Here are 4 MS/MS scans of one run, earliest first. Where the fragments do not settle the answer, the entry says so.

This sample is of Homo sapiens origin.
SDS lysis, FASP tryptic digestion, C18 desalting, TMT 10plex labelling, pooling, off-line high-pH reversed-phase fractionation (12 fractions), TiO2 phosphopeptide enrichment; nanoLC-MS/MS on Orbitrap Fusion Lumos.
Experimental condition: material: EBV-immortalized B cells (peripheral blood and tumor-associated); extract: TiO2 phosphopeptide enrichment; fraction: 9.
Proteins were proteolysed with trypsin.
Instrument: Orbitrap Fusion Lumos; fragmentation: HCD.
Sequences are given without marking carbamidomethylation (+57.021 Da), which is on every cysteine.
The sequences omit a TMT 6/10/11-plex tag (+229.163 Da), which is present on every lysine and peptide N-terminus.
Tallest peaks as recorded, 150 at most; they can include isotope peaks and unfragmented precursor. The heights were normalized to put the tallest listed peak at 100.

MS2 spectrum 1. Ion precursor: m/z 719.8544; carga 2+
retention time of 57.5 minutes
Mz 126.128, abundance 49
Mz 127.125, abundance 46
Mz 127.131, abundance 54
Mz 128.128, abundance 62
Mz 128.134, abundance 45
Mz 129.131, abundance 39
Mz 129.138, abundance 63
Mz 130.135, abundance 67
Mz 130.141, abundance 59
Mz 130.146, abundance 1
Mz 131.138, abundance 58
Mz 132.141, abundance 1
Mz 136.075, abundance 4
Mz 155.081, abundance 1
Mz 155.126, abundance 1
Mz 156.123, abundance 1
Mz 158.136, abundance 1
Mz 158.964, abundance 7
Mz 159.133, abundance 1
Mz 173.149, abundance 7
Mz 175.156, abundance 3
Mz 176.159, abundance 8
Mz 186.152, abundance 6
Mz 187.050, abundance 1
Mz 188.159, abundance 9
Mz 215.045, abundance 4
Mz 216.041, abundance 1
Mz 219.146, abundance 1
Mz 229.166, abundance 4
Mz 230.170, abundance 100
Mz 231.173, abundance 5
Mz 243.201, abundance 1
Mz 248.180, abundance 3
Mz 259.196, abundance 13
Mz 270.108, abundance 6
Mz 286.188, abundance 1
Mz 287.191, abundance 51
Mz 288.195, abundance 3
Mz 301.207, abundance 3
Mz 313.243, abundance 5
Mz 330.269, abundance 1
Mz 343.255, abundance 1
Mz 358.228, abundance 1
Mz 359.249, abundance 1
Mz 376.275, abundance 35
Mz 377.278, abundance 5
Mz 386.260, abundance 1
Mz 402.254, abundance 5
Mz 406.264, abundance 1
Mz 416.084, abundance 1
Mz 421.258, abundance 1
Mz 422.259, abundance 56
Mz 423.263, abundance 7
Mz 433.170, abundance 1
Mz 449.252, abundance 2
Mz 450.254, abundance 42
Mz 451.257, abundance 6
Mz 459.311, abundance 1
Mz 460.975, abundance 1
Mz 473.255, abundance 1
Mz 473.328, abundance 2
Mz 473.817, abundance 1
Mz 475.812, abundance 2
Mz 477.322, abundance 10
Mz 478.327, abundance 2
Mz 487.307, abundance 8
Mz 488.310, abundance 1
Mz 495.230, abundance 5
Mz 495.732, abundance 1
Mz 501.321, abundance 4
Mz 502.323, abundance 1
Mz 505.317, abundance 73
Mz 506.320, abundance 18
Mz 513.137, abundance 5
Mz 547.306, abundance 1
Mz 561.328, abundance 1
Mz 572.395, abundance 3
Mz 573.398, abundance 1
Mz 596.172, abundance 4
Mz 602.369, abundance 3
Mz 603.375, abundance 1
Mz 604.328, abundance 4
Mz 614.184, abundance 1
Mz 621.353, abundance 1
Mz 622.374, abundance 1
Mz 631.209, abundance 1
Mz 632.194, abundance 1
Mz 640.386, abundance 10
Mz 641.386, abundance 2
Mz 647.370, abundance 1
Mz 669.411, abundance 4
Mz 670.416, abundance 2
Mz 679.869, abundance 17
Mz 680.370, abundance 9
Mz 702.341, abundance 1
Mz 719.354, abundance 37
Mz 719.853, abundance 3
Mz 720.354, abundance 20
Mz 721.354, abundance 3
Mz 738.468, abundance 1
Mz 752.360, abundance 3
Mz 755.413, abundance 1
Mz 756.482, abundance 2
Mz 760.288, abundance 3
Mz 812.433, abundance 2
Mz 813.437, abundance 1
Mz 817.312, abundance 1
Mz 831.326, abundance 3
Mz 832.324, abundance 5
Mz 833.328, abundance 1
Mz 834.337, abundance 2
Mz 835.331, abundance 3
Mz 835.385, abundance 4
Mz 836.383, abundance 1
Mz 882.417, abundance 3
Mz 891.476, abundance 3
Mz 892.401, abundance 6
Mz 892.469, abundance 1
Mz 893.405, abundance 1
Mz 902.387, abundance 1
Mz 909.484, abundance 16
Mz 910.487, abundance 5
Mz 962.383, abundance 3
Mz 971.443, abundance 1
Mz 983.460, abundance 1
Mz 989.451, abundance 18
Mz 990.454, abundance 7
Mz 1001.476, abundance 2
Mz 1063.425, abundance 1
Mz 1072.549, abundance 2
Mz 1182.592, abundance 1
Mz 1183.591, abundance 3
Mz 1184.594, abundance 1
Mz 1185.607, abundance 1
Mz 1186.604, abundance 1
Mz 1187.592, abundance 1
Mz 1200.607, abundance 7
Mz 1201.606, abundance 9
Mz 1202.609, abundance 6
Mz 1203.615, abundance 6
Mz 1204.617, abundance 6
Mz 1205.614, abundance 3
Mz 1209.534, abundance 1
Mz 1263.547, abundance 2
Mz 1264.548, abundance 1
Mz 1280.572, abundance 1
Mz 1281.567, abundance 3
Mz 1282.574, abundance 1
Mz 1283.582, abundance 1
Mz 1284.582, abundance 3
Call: GYPGDY[Phospho]TK (prob. 95%)
Elemental formula: C57[13C]8H98N11[15N]2O21P
Theoretical neutral mass: 1437.6947 Da
From protein: Trifunctional purine biosynthetic protein adenosine-3 (GART, P22102)
Residues: 343-350
Peak annotations: y1 (376.275), y2 (477.322), y4 (835.385), y5 (892.401), y6 (989.451), y6^2 (495.230), b1 (287.191), b2 (450.254), b3 (547.306), b4 (604.328), b6 (962.383), b7 (1063.425), y1-NH3 (359.249), y2-H2O (459.311), y3-H2O (702.341), y6-H2O (971.443), a1 (259.196), a2 (422.259), prec^2 (719.853), PGD internal (270.108), GDY[Phospho] internal (416.084), YPGD internal (433.170), PGDY[Phospho] internal (513.137), PGDY[Phospho]T internal (614.184), immonium Y (136.075), immonium Y(ph) (216.041), tag ion (230.170), reporter ion (126.128), reporter ion (127.125), reporter ion (127.131), reporter ion (128.128), reporter ion (128.134), reporter ion (129.131), reporter ion (129.138), reporter ion (130.135), reporter ion (130.141), reporter ion (130.146), reporter ion (131.138), reporter ion isotope (132.141), tag ion isotope (231.173), b1 isotope (288.195), y1 isotope (377.278), a2 isotope (423.263), b2 isotope (451.257), y2 isotope (478.327), y6^2 isotope (495.732), y4 isotope (836.383), y5 isotope (893.405), y6 isotope (990.454)

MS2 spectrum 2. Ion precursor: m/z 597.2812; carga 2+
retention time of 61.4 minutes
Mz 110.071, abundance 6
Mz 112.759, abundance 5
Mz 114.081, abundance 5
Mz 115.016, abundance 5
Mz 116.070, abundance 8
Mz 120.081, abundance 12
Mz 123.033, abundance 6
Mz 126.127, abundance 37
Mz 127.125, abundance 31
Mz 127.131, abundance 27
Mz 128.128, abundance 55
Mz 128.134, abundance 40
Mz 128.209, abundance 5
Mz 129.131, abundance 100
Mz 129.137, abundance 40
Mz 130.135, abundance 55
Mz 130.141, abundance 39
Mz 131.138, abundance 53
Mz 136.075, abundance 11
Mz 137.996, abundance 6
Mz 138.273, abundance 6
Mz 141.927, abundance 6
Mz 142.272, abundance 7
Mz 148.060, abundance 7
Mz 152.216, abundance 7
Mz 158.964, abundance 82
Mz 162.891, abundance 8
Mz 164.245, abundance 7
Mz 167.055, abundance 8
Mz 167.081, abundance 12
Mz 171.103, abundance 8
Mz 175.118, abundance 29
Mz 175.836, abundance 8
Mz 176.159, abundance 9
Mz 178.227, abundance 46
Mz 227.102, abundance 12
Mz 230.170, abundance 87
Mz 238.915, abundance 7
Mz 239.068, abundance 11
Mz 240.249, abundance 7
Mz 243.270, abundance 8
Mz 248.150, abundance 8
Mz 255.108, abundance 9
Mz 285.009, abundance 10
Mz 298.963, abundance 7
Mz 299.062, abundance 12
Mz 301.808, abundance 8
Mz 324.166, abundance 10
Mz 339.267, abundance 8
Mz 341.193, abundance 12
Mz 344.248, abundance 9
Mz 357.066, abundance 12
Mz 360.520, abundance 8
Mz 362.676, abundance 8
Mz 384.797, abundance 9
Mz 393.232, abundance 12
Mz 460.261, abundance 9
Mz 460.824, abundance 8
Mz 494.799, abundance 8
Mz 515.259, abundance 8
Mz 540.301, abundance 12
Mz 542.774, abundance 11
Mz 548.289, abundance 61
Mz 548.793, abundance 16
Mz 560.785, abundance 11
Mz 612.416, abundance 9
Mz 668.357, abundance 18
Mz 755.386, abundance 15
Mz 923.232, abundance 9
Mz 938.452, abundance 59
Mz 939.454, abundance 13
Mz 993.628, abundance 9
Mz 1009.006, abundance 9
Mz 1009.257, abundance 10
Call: YFQSPS[Phospho]R (prob. 95%)
Elemental formula: C48[13C]4H78N12[15N]O17P
Theoretical neutral mass: 1192.5481 Da
From protein: Serine/arginine-rich splicing factor 7 (SRSF7, Q16629)
Residues: 189-195
Peak annotations: y1 (175.118), b1 (393.232), b2 (540.301), b3 (668.357), b4 (755.386), y3-H3PO4 (341.193), prec-H3PO4^2 (548.289), immonium F (120.081), immonium Y (136.075), tag ion (230.170), reporter ion (126.127), reporter ion (127.125), reporter ion (127.131), reporter ion (128.128), reporter ion (128.134), reporter ion (129.131), reporter ion (129.137), reporter ion (130.135), reporter ion (130.141), reporter ion (131.138), prec-H3PO4^2 isotope (548.793)

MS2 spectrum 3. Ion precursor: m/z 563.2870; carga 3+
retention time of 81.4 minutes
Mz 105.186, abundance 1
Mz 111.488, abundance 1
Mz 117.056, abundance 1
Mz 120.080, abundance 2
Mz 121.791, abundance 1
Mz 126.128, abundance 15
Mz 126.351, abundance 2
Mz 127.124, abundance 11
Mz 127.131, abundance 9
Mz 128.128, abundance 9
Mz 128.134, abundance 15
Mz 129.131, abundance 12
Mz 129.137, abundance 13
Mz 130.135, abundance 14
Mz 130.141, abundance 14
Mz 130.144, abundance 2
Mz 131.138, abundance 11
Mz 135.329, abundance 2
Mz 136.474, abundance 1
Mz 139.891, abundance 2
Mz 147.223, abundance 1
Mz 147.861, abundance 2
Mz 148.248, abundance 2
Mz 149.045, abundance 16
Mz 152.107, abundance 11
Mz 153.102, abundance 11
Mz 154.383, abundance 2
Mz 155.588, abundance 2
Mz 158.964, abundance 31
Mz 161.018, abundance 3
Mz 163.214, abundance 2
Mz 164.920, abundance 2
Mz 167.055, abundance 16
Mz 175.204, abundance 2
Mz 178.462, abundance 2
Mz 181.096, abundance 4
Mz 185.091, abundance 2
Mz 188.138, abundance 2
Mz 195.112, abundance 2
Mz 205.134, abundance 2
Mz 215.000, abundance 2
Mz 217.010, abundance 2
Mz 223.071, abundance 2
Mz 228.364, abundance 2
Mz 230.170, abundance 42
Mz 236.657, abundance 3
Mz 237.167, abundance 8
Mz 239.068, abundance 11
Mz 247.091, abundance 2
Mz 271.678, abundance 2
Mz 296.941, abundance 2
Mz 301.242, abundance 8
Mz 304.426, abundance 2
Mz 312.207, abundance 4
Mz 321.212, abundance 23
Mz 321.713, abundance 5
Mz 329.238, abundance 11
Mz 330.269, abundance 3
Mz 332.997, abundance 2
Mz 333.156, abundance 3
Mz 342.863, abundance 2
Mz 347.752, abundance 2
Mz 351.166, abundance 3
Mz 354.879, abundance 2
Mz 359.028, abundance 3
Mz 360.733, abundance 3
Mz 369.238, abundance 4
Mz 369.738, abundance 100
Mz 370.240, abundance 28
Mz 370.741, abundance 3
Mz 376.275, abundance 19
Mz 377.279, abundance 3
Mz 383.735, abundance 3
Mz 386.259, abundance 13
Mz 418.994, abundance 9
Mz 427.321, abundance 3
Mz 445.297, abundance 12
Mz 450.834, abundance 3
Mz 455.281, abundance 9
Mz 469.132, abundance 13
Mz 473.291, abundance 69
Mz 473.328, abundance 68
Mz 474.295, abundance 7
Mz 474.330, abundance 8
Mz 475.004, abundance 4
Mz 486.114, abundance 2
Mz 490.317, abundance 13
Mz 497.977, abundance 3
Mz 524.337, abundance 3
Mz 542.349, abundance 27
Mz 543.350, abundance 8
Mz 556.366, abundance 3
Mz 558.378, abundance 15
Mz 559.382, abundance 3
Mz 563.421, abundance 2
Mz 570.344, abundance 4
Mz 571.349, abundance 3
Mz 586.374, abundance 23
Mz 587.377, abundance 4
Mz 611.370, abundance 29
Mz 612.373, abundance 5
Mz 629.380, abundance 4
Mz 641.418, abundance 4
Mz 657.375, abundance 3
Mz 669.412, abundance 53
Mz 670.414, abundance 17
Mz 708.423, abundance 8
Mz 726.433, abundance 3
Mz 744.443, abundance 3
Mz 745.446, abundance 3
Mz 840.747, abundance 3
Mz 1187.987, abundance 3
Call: VGSLT[Phospho]PPSS[Phospho]PK (prob. 99%)
Elemental formula: C63[13C]8H122N14[15N]2O26P2
Theoretical neutral mass: 1686.8401 Da
From protein: AP2-associated protein kinase 1 (AAK1, Q2M2I8)
Residues: 616-626
Peak annotations: y1 (376.275), y2 (473.328), y2^2 (237.167), b1 (329.238), b2 (386.259), b3 (473.291), b4 (586.374), y3-H3PO4 (542.349), y3-H3PO4^2 (271.678), y4-H3PO4 (629.380), y5-H3PO4 (726.433), b3-H2O (455.281), b5-H3PO4 (669.412), a1 (301.242), a3 (445.297), a4 (558.378), PS internal (185.091), PP internal (195.112), tag ion (230.170), reporter ion (126.128), reporter ion (127.124), reporter ion (127.131), reporter ion (128.128), reporter ion (128.134), reporter ion (129.131), reporter ion (129.137), reporter ion (130.135), reporter ion (130.141), reporter ion (130.144), reporter ion (131.138), y1 isotope (377.279), b3 isotope (474.295), y2 isotope (474.330), y3-H3PO4 isotope (543.350), a4 isotope (559.382), b4 isotope (587.377), b5-H3PO4 isotope (670.414)

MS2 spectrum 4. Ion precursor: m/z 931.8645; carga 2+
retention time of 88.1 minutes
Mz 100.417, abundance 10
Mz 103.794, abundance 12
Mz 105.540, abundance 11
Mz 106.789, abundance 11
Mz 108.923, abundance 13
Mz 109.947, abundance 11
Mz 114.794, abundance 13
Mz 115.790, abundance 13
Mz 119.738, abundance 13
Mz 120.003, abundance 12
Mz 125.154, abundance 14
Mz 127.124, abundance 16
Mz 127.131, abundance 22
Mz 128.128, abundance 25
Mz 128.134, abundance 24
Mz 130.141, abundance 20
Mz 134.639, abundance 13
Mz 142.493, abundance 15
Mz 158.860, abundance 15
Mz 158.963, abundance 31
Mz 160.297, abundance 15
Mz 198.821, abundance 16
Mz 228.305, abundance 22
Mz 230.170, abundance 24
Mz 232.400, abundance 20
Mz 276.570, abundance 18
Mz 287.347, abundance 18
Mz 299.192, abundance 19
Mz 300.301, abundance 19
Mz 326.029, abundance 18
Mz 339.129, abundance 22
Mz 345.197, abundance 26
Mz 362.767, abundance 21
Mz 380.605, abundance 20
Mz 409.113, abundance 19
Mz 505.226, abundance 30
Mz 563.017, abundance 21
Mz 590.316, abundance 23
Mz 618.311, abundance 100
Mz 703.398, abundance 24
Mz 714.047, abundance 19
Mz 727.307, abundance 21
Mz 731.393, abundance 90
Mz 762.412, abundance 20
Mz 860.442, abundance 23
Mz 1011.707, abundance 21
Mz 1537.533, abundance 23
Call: DCLIEDS[Phospho]DDEAGQS (prob. 45%); or DCLIEDSDDEAGQS[Phospho] (prob. 45%)
From protein: Cytoplasmic tRNA 2-thiolation protein 2 (CTU2, Q2VPK5)
Residues: 502-515
Peak annotations under the best match: b1 (345.197), b2 (505.226), b3 (618.311), b4 (731.393), b5 (860.442), a3 (590.316), a4 (703.398), tag ion (230.170), reporter ion (127.124), reporter ion (127.131), reporter ion (128.128), reporter ion (128.134), reporter ion (130.141)